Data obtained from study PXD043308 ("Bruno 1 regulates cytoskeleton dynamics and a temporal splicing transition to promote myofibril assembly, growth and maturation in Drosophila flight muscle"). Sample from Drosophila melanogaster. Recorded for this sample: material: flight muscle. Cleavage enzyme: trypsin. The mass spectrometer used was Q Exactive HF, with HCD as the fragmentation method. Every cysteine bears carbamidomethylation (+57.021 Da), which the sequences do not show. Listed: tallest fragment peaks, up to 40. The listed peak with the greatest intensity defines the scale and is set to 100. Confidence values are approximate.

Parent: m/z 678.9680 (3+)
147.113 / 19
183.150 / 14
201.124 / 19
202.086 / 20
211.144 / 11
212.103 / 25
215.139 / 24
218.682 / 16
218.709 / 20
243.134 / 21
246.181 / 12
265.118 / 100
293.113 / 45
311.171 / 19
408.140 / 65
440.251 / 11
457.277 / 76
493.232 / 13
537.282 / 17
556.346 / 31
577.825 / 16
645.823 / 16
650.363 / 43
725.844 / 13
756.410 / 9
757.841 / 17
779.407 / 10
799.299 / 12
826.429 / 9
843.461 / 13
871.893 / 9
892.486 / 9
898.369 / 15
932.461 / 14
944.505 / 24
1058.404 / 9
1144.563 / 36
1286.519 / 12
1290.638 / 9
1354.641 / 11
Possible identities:
1) YEDICPSTHNM(ox)DVPNVK 99%
PTMs: oxidation on M11 | Formula: C85H131N23O31S2 | Mass error: -0.1 ppm | Taxon: Drosophila melanogaster | Neutral mass: 2033.882 Da | Order not fixed by the main ion series: Y1-E2, P6-D12, P14-N15
Identified fragments: y(1) 147.113; y(2) 246.181; y(4) 457.277; y(5) 556.346; y(12) 1354.641; y(13)++ 757.841; y(15)++ 871.893; b(2) 293.113; b(3) 408.140; y(4)-NH3 440.251; y(12)-CH4SO 1290.638; y(13)-CH4SO++ 725.844; a(2) 265.118; int PN 212.103; int VPN 311.171